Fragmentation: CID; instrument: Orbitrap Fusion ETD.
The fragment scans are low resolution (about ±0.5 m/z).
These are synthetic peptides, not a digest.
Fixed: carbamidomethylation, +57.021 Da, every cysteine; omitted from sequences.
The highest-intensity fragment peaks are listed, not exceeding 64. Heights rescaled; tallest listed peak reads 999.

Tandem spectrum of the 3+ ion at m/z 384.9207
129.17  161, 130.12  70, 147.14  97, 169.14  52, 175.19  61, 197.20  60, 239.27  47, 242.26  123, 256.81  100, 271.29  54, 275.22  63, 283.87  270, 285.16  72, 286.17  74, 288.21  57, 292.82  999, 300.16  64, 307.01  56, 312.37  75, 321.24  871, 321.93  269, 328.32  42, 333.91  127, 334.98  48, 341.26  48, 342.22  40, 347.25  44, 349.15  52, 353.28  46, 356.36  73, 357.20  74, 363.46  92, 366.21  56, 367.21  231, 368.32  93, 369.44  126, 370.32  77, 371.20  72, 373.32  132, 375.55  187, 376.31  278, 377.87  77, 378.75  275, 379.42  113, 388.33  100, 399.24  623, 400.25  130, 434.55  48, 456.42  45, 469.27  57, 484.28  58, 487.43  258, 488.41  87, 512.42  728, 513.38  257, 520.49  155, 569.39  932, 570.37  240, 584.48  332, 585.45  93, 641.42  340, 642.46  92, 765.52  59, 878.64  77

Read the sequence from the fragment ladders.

The neutral mass calculated from the precursor m/z 384.9207 and charge 3+ is 1151.740 Da.

y-ion ladder, read starting at the C-terminus, from H2O plus a proton (19.018):
y1 147.14: +128.12 = K/Q
y2 275.22: +128.08 = K/Q
y3 388.33: +113.11 = L/I
y4 487.43: +99.10 = V
y5 584.48: +97.05 = P
y6 641.42: +56.94 = G
Last y -> MH+ (whole peptide): 511.33 = a gap of unknown composition

The b series goes from the N-terminus, and its starting value is a proton (1.007):
b2 286.17: +285.16 = a gap that could be E + R, or V + W
b3 399.24: +113.07 = L/I
b4 512.42: +113.18 = L/I
b5 569.39: +56.97 = G
b7 765.52: +196.13 = a gap that could be P + V
b8 878.64: +113.12 = L/I
MH+ less water exceeds the last b ion by 256.10, corresponding to maybe K/Q + K/Q

So far the sequence reads [285.16 Da]LLGPVL(K/Q)(K/Q), with masses in place of the unread parts. Each L may be isoleucine.

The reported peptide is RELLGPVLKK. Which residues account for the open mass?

Gap 285.16 -> RE (285.144)
Peptide mass: 1151.739 Da (calculated).

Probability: 99%
Labelled peaks: y1 147.14, y2 275.22, y3 388.33, y4 487.43, y5 584.48, y5^2 292.82, y6 641.42, y6^2 321.24, y7^2 377.87, y8^2 434.55, b2 286.17, b3 399.24, b4 512.42, b4^2 256.81, b5 569.39, b5^2 285.16, b6^2 333.91, b7 765.52, b8 878.64, a1 or y1-18 129.17, b3 M+1 400.25, y4 M+1 488.41, b4 M+1 513.38, b5 M+1 570.37, y5 M+1 585.45, y6 M+1 642.46